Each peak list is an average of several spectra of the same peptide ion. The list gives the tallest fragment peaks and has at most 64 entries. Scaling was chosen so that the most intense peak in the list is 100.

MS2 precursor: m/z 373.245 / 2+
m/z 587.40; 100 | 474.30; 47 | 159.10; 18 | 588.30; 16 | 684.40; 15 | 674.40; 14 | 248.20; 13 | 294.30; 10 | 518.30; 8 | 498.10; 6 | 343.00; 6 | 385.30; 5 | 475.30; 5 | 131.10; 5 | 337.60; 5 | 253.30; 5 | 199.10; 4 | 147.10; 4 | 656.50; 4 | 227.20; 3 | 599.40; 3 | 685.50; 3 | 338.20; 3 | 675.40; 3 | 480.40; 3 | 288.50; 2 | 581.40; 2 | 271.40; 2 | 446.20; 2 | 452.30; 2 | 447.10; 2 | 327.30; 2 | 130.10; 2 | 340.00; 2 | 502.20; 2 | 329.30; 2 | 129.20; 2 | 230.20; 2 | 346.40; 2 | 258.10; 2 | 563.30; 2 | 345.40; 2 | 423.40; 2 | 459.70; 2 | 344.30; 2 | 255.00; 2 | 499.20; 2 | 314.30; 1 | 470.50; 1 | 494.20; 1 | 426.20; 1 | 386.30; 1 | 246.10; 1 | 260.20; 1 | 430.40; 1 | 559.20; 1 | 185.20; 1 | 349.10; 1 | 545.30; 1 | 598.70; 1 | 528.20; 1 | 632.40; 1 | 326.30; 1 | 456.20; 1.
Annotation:
  147.10 y_1
  248.20 y_2
  474.30 y_4
  587.40 y_5
  294.30 y_5²⁺
  674.40 y_6
  159.10 b_2
  385.30 b_4
  599.40 b_6
  130.10 y_1-NH3
  656.50 y_6-H2O
  480.40 b_5-H2O
  581.40 b_6-H2O
  131.10 a_2
  386.30 b_4+i
  475.30 y_4+i
  588.30 y_5+i
  675.40 y_6+i
Peptide call: ASLILTK
Estimated probability: 95%
Lower-ranked matches: ASILLTK (5%)
The I/L forms fit the peaks equally well.
Molecular formula: C34H64N8O10
Monoisotopic mass: 744.4745 Da
Explained intensity: 69%

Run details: The sample originates from Escherichia coli. Precursors were fragmented using CID. MS2 resolution: low (0.5 m/z tolerance).